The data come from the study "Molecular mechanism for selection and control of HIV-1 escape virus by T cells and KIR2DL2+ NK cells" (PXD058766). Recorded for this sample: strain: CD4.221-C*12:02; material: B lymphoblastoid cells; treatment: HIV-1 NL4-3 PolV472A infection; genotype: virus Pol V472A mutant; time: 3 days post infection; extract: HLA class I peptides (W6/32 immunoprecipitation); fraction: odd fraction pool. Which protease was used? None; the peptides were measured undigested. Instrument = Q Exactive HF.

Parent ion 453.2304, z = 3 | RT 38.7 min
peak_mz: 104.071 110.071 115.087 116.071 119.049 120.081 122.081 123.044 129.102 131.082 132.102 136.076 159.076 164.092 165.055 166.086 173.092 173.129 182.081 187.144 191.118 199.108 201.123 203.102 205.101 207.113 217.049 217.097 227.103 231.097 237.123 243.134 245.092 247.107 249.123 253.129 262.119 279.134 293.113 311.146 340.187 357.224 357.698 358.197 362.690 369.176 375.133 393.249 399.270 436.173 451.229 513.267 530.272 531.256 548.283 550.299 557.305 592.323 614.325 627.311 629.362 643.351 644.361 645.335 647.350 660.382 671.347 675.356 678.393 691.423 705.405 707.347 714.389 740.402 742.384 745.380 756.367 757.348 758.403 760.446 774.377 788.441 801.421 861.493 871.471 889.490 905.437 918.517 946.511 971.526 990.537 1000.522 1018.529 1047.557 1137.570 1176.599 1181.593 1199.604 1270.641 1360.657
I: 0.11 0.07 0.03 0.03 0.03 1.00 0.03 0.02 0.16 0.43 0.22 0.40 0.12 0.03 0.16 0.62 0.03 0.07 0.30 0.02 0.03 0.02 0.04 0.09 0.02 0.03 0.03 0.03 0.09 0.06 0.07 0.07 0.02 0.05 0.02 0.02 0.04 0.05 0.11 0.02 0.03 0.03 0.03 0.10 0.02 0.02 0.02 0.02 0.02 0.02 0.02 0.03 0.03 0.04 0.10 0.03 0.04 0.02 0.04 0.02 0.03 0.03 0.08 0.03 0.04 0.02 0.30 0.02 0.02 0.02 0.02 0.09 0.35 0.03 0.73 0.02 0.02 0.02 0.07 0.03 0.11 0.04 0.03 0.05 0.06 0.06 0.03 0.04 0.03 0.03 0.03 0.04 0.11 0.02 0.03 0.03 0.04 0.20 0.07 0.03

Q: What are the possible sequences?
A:
1) SAFERKNITEY (confidence 98%)

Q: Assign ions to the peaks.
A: 182.081: y1, 1199.604: y9, 1270.641: y10, 159.076: b2, 946.511: b8, 1047.557: b9, 1176.599: b10, 293.113: y2-18, 1181.593: y9-18, 627.311: y10-17^2+, 131.082: a2, 918.517: a8, 120.081: imm(F), 136.076: imm(Y)

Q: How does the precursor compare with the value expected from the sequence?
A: Since the calculated m/z is 453.2297, the error works out to +1.5 ppm.

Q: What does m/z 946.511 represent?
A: At m/z 946.511: b8, corresponding to the first 8 residues (SAFERKNI), charge 1+.

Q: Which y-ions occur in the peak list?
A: y1, y9 and y10.